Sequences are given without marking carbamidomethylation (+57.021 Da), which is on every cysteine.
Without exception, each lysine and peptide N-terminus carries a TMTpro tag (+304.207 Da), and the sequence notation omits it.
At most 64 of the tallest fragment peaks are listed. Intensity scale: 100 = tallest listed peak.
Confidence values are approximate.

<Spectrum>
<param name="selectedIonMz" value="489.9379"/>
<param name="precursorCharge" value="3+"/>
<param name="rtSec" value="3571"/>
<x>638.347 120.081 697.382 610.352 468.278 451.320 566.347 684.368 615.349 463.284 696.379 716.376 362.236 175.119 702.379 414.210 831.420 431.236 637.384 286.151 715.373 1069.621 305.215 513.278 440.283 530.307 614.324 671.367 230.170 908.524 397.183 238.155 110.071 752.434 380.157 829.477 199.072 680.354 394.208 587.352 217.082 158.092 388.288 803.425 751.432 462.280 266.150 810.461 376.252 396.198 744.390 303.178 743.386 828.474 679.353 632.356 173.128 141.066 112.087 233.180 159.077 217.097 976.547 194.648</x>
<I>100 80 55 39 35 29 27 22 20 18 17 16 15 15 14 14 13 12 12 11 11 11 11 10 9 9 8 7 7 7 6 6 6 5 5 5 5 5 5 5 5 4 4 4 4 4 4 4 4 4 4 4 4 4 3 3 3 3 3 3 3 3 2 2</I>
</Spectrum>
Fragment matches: imm. F 120.081 | b(1) 468.278 | y(1) 451.320 | y(2) 566.347 | b(3)-H2O 684.368 | b(2) 615.349 | b(3) 702.379 | b(4) 831.420 | y(3) 637.384 | whole tag 305.215 | a(1) 440.283 | a(2) 587.352 | a(4) 803.425
Call: YFSEADK
Confidence in the match: firm
Not ruled out: none in contention
Mods: only the fixed ones | Molecular formula: C55[13C]14H104N10[15N]4O20 | Precursor mass error: +1.1 ppm | Intensity explained: 36% | Backbone bonds with an ion: 6 of 6 | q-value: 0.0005 | Protein's organism: Rattus norvegicus | Observed mass: 1466.792 Da | Stretches of unproven order: none

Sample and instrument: The sample is from Rattus norvegicus. Recorded for this sample: material: hippocampus; time: young adult (8 weeks old at start); tmt mix: ethanol gavage and water gavage rats; fraction: 2. The digesting enzyme was trypsin. Note that the instrument was Q Exactive HF.